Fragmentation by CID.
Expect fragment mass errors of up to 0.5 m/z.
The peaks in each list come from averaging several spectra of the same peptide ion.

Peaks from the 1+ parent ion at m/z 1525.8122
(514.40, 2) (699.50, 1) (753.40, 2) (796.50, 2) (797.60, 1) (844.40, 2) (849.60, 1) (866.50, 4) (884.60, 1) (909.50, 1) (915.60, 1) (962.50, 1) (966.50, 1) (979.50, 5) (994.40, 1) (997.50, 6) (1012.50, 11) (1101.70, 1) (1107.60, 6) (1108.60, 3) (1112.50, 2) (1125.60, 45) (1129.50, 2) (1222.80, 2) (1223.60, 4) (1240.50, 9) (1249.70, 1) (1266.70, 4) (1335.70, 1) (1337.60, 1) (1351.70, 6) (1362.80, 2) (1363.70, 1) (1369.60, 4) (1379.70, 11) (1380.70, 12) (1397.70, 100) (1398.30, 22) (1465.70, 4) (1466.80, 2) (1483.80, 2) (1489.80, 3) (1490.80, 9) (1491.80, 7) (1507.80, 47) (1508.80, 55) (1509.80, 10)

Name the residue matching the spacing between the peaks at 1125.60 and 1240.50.
The two peaks differ by 114.90; this matches aspartate (D), residue mass 115.03.

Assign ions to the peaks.
- 1012.50: y9+
- 1125.60: y10+
- 1240.50: y11+
- 1369.60: y12+
- 1379.70: b12+
- 1507.80: parent-H2O+
- 1508.80: parent-NH3+

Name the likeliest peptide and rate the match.
REDLPANLGYHLK - high, 99%